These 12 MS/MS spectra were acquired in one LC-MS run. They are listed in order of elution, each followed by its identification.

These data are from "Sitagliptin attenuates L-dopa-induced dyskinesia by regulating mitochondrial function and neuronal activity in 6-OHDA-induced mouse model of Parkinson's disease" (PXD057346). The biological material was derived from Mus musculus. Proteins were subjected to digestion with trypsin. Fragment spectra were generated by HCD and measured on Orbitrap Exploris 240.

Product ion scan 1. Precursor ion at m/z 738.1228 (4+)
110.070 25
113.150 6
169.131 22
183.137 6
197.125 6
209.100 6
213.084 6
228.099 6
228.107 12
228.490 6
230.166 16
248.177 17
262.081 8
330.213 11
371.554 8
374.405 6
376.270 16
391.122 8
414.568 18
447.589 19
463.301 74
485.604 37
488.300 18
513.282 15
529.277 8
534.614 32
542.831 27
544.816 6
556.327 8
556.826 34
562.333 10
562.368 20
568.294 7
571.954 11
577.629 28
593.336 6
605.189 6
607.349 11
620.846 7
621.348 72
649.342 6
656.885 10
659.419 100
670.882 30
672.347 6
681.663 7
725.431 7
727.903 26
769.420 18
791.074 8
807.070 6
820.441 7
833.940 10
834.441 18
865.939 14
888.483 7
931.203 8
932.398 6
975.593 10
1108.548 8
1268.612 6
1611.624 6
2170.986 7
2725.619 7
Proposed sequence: (+229.16)-K(+229.16)AVSMHEVNM(+15.99)EMAENDPVSK(+229.16), probability 0.95
Peak identities: immonium H at 110.070; internal PV-CO at 169.131; internal PV at 197.125; internal DP at 213.084; cleaved tag at 230.166; internal NM(+15.99) at 262.081; y(4)^2 at 330.213; b(6)^3 at 371.554; y(1) at 376.270; internal NM(+15.99)E at 391.122; b(7)^3 at 414.568; b(8)^3 at 447.589; y(2) at 463.301; b(9)^3 at 485.604; b(5)^2 at 488.300; b(10)^3 at 534.614; b(6)^2 at 556.826; y(3) at 562.368; b(11)^3 at 577.629; b(7)^2 at 621.348; y(4) at 659.419; b(8)^2 at 670.882; b(9)^2 at 727.903; b(11)^2 at 865.939; y(6) at 888.483; b(5) at 975.593

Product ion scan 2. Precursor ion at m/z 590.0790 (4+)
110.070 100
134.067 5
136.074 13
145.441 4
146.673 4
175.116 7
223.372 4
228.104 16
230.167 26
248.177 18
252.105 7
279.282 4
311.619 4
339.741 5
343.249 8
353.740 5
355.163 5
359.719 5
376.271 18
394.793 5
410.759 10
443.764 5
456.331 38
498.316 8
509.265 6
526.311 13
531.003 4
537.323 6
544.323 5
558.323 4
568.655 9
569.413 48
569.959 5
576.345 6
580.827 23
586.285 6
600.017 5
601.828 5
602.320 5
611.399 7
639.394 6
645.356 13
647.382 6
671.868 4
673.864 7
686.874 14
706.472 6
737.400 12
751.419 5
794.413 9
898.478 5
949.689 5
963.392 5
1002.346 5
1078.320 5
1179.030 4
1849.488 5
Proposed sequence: (+229.16)-IILHNTM(+15.99)ESLLERGEK(+229.16), probability 0.99
Protein match: Synaptobrevin homolog YKT6 (Ykt6, Q9CQW1)
Peak identities: immonium H at 110.070; cleaved tag at 230.167; internal HN at 252.105; b(1) at 343.249; b(4)^2 at 353.740; y(4)^2 at 359.719; y(1) at 376.271; b(5)^2 at 410.759; b(2) at 456.331; y(7)^2 at 537.323; y(3)-H2O at 544.323; b(3) at 569.413; y(9)^2 at 645.356; b(4) at 706.472; b(13)^2 at 898.478

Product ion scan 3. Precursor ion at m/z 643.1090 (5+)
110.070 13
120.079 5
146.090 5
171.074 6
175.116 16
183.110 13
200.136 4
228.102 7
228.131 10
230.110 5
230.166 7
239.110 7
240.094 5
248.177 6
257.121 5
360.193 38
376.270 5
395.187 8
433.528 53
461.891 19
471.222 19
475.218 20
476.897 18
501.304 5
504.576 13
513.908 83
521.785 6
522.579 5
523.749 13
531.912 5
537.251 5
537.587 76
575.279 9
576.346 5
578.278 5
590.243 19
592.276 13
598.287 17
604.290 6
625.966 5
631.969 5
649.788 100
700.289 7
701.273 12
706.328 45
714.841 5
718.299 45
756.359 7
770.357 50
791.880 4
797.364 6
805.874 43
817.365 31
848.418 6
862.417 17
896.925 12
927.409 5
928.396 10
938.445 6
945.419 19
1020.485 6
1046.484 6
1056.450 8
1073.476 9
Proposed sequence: (+229.16)-RHC(+57.02)AYEHDIQALSTQVQQVQDDGQR, probability 0.99
Protein match: Spectrin beta chain (Sptbn2, Q68FG2)
Peak identities: immonium H at 110.070; y(1) at 175.116; internal QV-CO at 200.136; internal QV at 228.131; internal TQ at 230.110; cleaved tag at 230.166; internal QQ at 257.121; y(3) at 360.193; b(7)^3 at 395.187; b(8)^3 at 433.528; b(9)^3 at 471.222; y(4) at 475.218; b(10)^3 at 513.908; b(6)^2 at 523.749; b(11)^3 at 537.587; b(12)^3 at 575.279; y(5) at 590.243; b(7)^2 at 592.276; b(13)^3 at 604.290; b(8)^2 at 649.788; y(6)-H2O at 700.289; y(6)-NH3 at 701.273; b(9)^2 at 706.328; y(6) at 718.299; b(17)^3 at 756.359; b(10)^2 at 770.357; b(11)-NH3^2 at 797.364; b(11)^2 at 805.874; y(7) at 817.365; b(12)^2 at 862.417; b(13)-H2O^2 at 896.925; y(8)-H2O at 927.409; y(8)-NH3 at 928.396; y(8) at 945.419; b(15)^2 at 1020.485; b(6) at 1046.484; y(9)-NH3 at 1056.450; y(9) at 1073.476

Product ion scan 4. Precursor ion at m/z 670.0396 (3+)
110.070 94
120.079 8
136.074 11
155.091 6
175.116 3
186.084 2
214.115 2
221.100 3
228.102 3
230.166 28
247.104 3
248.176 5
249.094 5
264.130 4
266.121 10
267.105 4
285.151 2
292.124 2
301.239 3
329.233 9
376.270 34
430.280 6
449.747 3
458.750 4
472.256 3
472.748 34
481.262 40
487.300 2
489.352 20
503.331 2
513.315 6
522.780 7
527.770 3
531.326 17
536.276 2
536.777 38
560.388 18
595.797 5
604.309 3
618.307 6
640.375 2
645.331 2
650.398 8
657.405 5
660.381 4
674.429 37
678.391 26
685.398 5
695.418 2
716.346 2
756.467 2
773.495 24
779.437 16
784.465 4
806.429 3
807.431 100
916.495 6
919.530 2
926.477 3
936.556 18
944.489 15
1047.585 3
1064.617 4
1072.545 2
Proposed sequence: (+229.16)-VTTFEHQYVNAIK(+229.16), probability 0.99
Protein match: Guanine nucleotide-binding protein subunit alpha-11 (Gna11, P21278)
Peak identities: immonium H at 110.070; immonium F at 120.079; immonium Y at 136.074; internal NA at 186.084; internal VN at 214.115; cleaved tag at 230.166; internal EH-H2O at 249.094; internal QY-CO at 264.130; internal HQ at 266.121; internal EH at 267.105; internal VNA at 285.151; internal QY at 292.124; a(1) at 301.239; b(1) at 329.233; y(1) at 376.270; b(2) at 430.280; b(6)^2 at 472.748; y(2) at 489.352; a(3) at 503.331; b(3)-H2O at 513.315; b(7)-H2O^2 at 527.770; b(3) at 531.326; b(7)^2 at 536.777; y(3) at 560.388; b(8)^2 at 618.307; a(4) at 650.398; y(4)-NH3 at 657.405; b(4)-H2O at 660.381; y(4) at 674.429; b(4) at 678.391; b(10)-NH3^2 at 716.346; y(5)-NH3 at 756.467; y(5) at 773.495; a(5) at 779.437; b(5) at 807.431; a(6) at 916.495; y(6)-NH3 at 919.530; b(6)-H2O at 926.477; y(6) at 936.556; b(6) at 944.489; y(7)-NH3 at 1047.585; y(7) at 1064.617; b(7) at 1072.545

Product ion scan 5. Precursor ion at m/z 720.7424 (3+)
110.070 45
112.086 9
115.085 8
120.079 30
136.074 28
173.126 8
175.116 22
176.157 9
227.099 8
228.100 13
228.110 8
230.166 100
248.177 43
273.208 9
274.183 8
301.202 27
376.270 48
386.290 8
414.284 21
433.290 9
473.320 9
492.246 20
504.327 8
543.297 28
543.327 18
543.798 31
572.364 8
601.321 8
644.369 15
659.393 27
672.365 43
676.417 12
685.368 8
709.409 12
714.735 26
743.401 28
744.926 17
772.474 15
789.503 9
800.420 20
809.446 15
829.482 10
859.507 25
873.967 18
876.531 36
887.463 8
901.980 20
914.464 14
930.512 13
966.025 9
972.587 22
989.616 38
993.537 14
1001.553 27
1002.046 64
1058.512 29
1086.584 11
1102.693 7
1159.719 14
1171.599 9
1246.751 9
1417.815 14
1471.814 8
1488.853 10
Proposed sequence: (+229.16)-ALEEAGNSGILSLSGRK(+229.16), probability 0.99
Protein match: Leucine-rich repeat and calponin homology domain-containing protein 2 (Lrch2, Q3UMG5)
Peak identities: immonium R-NH3 at 112.086; cleaved tag at 230.166; a(1) at 273.208; b(1) at 301.202; y(1) at 376.270; a(2) at 386.290; b(2) at 414.284; b(3) at 543.327; y(3)-NH3 at 572.364; a(4) at 644.369; y(4)-NH3 at 659.393; b(4) at 672.365; y(4) at 676.417; y(12)^2 at 709.409; p-H2O^3 at 714.735; b(5) at 743.401; y(13)^2 at 744.926; y(5)-NH3 at 772.474; y(5) at 789.503; b(6) at 800.420; y(14)^2 at 809.446; y(6)-NH3 at 859.507; y(15)^2 at 873.967; y(6) at 876.531; b(7) at 914.464; y(16)^2 at 930.512; y(7)-NH3 at 972.587; y(7) at 989.616; b(9) at 1058.512; y(8) at 1102.693; y(9) at 1159.719; b(10) at 1171.599; y(10) at 1246.751; y(12) at 1417.815; y(13)-NH3 at 1471.814; y(13) at 1488.853

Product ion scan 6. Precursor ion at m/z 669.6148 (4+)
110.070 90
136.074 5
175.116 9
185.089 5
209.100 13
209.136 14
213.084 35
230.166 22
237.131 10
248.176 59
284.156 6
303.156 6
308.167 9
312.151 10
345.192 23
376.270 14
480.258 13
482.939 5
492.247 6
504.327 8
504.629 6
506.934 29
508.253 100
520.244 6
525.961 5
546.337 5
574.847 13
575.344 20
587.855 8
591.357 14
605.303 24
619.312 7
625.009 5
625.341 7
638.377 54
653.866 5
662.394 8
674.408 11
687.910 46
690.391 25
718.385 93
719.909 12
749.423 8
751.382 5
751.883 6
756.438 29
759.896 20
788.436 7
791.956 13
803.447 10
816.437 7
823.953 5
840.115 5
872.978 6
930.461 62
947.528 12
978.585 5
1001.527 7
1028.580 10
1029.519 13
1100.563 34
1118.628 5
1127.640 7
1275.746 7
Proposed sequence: (+229.16)-K(+229.16)SENLRGC(+57.02)DLLQEVSVTIR, probability 0.90
Protein match: Dual E2 ubiquitin-conjugating enzyme/E3 ubiquitin-protein ligase BIRC6 (Birc6, O88738)
Peak identities: y(1) at 175.116; cleaved tag at 230.166; b(9)^3 at 506.934; y(5) at 575.344; b(12)^3 at 625.009; b(12)^3 M+1 at 625.341; y(6) at 674.408; b(9)-NH3^2 at 751.382; b(9)-NH3^2 M+1 at 751.883; b(9)^2 at 759.896; y(7) at 803.447; b(10)^2 at 816.437; b(11)^2 at 872.978; b(13)^2 at 1001.527

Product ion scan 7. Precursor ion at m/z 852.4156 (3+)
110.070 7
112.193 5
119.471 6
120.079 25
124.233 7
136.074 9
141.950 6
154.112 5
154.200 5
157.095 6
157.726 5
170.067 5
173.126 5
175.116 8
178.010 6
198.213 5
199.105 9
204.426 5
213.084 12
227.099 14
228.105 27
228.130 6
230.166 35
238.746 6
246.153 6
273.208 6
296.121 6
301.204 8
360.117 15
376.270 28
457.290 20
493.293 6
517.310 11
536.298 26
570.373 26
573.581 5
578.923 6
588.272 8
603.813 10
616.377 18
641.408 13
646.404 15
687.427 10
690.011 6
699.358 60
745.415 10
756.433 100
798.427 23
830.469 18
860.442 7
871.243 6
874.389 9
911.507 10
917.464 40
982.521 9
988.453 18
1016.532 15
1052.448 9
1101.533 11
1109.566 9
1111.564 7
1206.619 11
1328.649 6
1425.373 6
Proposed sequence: (+229.16)-SSIVEDGVM(+15.99)VQITAENM(+15.99)DSLR, probability 0.90
Protein match: Zinc finger FYVE domain-containing protein (Zfyve9, A2A8R0)
Peak identities: y(1) at 175.116; cleaved tag at 230.166; b(3) at 517.310; b(4) at 616.377; b(5) at 745.415; b(6) at 860.442; b(7) at 917.464; y(9)-CH4SO at 988.453; b(8) at 1016.532; y(9) at 1052.448; y(10)-CH4SO at 1101.533

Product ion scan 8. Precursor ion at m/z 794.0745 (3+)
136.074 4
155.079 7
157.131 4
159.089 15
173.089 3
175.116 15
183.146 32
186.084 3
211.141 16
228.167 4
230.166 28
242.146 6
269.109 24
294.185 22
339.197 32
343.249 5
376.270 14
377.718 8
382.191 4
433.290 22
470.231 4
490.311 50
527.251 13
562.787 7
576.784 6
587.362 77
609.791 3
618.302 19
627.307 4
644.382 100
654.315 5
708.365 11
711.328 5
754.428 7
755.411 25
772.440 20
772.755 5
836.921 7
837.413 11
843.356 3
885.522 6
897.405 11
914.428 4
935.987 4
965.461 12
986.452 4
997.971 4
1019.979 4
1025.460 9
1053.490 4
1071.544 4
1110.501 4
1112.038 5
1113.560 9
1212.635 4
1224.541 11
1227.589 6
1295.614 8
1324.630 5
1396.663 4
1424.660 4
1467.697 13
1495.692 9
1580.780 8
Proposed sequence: (+229.16)-LYSDEQWVEVERTEVLR, probability 0.90
Protein match: Copine-6 (Cpne6, Q9Z140)
Peak identities: immonium Y at 136.074; immonium W at 159.089; y(1) at 175.116; cleaved tag at 230.166; b(1) at 343.249; b(4) at 708.365; y(13)^2 at 836.921; b(5) at 837.413; b(6) at 965.461; y(10)-NH3 at 1212.635

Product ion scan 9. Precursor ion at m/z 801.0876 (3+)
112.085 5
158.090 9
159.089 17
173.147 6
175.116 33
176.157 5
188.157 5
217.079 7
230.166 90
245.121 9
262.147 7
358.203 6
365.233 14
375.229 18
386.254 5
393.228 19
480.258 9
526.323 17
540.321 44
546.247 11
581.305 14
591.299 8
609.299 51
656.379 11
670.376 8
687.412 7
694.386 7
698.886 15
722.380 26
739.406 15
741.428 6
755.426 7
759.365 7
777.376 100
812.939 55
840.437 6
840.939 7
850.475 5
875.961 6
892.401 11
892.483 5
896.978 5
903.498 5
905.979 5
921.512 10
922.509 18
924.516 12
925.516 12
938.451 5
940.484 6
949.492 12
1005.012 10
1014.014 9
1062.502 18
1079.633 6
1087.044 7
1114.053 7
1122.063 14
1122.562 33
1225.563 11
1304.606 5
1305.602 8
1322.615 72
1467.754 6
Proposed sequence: (+229.16)-YSEIK(+229.16)PYGLDWSELSR, probability 0.99
Protein match: Astrotactin-1 (Astn1, Q61137)
Peak identities: immonium R-NH3 at 112.085; y(1)-NH3 at 158.090; immonium W at 159.089; y(1) at 175.116; internal SE at 217.079; cleaved tag at 230.166; y(2)-NH3 at 245.121; y(2) at 262.147; y(3)-NH3 at 358.203; a(1) at 365.233; y(3) at 375.229; b(1) at 393.228; b(2) at 480.258; b(5)^2 at 540.321; internal PYGLD at 546.247; a(3) at 581.305; y(5) at 591.299; b(3) at 609.299; b(7)^2 at 670.376; internal SEIK(+229.16) at 687.412; a(4) at 694.386; b(8)^2 at 698.886; b(4) at 722.380; b(9)^2 at 755.426; y(6)-H2O at 759.365; y(6) at 777.376; b(10)^2 at 812.939; y(12)^2 at 840.437; y(12)^2 M+1 at 840.939; y(7) at 892.401; y(13)^2 at 896.978; b(11)^2 at 905.979; b(12)-H2O^2 at 940.484; b(12)^2 at 949.492; y(15)^2 at 1005.012; b(13)^2 at 1014.014; y(9) at 1062.502; b(5) at 1079.633; y(10) at 1225.563; y(11)-H2O at 1304.606; y(11)-H2O M+1 at 1305.602; y(11) at 1322.615

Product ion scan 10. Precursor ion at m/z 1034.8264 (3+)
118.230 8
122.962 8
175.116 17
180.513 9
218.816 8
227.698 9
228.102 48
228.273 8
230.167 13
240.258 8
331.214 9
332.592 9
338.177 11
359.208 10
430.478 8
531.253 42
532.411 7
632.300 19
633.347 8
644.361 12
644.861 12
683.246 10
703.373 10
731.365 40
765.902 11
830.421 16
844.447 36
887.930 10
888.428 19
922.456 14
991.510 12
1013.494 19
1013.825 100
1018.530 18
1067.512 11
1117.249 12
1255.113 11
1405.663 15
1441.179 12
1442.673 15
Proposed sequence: (+229.16)-EGDTVIFASDDEQDRILWVQAM(+15.99)YR, probability 0.90
Peak identities: y(1) at 175.116; cleaved tag at 230.167; a(1) at 331.214; y(2) at 338.177; b(1) at 359.208; b(3) at 531.253; b(4) at 632.300; a(5) at 703.373; b(5) at 731.365; b(6) at 844.447; b(7) at 991.510; p-CH4SO^3 at 1013.494; y(8)-CH4SO at 1018.530; b(17)^2 at 1067.512

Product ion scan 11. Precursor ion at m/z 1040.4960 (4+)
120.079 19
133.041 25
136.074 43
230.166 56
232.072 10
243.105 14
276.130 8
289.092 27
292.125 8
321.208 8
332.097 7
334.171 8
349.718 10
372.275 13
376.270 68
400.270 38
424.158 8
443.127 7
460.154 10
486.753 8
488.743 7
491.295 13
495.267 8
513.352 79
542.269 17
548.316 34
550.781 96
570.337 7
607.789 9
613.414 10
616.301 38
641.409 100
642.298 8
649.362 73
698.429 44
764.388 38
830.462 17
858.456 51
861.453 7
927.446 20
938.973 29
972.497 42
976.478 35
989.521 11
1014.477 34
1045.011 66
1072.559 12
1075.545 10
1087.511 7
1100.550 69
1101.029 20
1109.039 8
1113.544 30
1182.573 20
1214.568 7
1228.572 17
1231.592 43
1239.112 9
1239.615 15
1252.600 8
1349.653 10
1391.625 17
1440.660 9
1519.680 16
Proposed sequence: (+229.16)-GILQGC(+57.02)NQMC(+57.02)AGYLFQPDK(+229.16)QYDVSYDTGDK(+229.16), probability 0.99
Protein match: Glutamate decarboxylase 1 (Gad1, P48318)
Peak identities: immonium F at 120.079; immonium C(cam) at 133.041; immonium Y at 136.074; cleaved tag at 230.166; internal C(+57.02)A at 232.072; internal NQ at 243.105; internal FQ at 276.130; internal C(+57.02)AG at 289.092; internal QY at 292.125; internal GC(+57.02)N at 332.097; internal GYL at 334.171; a(2) at 372.275; y(1) at 376.270; b(2) at 400.270; internal QGC(+57.02)N at 460.154; y(2) at 491.295; b(3) at 513.352; y(3) at 548.316; internal PDK(+229.16) at 570.337; a(4) at 613.414; b(4) at 641.409; y(4) at 649.362; b(5) at 698.429; y(5) at 764.388; a(6) at 830.462; b(6) at 858.456; internal PDK(+229.16)QY at 861.453; y(6) at 927.446; y(12)^2 at 938.973; b(7) at 972.497; internal PDK(+229.16)QYD at 976.478; y(7) at 1014.477; y(14)^2 at 1045.011; a(8) at 1072.559; b(8) at 1100.550; y(15)^2 at 1109.039; y(8) at 1113.544; y(16)^2 at 1182.573; b(9)-NH3 at 1214.568; y(9) at 1228.572; b(9) at 1231.592; y(17)^2 at 1239.112; y(17)^2 M+1 at 1239.615; b(10) at 1391.625; b(12) at 1519.680

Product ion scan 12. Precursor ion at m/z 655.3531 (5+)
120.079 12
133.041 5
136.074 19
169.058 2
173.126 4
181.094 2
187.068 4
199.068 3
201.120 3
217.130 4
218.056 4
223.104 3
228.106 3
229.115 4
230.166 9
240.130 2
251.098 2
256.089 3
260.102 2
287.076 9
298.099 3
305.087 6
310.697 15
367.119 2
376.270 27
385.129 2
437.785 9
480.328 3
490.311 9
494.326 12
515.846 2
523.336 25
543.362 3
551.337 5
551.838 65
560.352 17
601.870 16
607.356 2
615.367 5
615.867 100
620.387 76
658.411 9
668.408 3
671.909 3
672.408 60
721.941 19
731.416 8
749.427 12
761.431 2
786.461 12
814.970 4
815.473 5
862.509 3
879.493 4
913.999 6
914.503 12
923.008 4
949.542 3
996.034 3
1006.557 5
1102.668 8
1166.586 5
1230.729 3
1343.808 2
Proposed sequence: (+229.16)-K(+229.16)ISSLDQLVEGESYVC(+57.02)GSIEPFK(+229.16), probability 0.99
Protein match: Serine/threonine-protein kinase DCLK1 (Dclk1, Q9JLM8)
Peak identities: immonium F at 120.079; immonium C(cam) at 133.041; immonium Y at 136.074; internal EG-H2O at 169.058; internal IS-CO at 173.126; internal EG at 187.068; internal IS at 201.120; internal C(+57.02)G at 218.056; internal SY-CO at 223.104; internal LD at 229.115; cleaved tag at 230.166; internal SY at 251.098; internal VC(+57.02) at 260.102; internal C(+57.02)GS-H2O at 287.076; internal C(+57.02)GS at 305.087; y(3)^2 at 310.697; y(1) at 376.270; b(4)^2 at 437.785; b(5)^2 at 494.326; y(2) at 523.336; b(6)^2 at 551.838; b(7)-NH3^2 at 607.356; b(7)^2 at 615.867; y(3) at 620.387; b(8)^2 at 672.408; b(9)^2 at 721.941; y(4)-H2O at 731.416; y(4) at 749.427; b(10)^2 at 786.461; b(11)^2 at 814.970; b(11)^2 M+1 at 815.473; y(5) at 862.509; b(12)^2 at 879.493; b(13)-H2O^2 at 913.999; b(13)-H2O^2 M+1 at 914.503; b(13)^2 at 923.008; y(6) at 949.542; b(14)-NH3^2 at 996.034; y(7) at 1006.557; b(6) at 1102.668; y(8) at 1166.586; b(7) at 1230.729; b(8) at 1343.808